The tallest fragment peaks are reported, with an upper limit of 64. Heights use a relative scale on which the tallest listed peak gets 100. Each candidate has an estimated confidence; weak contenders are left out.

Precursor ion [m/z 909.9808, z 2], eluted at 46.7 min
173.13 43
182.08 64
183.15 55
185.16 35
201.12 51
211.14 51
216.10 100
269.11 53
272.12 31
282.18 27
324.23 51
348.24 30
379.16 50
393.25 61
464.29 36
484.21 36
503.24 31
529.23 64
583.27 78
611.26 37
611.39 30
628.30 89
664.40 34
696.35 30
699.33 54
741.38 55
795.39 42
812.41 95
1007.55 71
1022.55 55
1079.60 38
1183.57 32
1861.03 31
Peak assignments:
y1 182.08
y2 269.11
y4 484.21
y9 1007.55
b3 272.12
b6 628.30
b7 741.38
b8 812.41
b10 1022.55
y3-H2O 379.16
b6-NH3 611.26
b8-NH3 795.39
internal IS-CO 173.13
internal PL-CO 183.15
internal IS 201.12
internal PL 211.14
internal SQ 216.10
internal IAP 282.18
internal PLI 324.23
Rank 1: VGDENLIAPLISLSQSY
Confidence: secure
Other contenders: nothing close
Molecular formula: C81H131N19O28
Monoisotopic mass: 1817.9411 Da
Neutral mass: 1817.947 Da
Cleavage: one end was not made by the enzyme

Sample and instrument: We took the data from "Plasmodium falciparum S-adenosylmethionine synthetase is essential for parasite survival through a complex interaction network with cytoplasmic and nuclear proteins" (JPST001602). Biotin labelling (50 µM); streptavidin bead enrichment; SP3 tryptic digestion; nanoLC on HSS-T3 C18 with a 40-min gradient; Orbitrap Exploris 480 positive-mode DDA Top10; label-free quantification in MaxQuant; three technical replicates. The sample: organism: Plasmodium falciparum; strain: NF54; extract: streptavidin pull-down of biotinylated proteins; method: nanoLC-MS/MS Orbitrap Exploris 480 DDA positive mode. The enzyme used for digestion was trypsin. Fragmentation technique: HCD.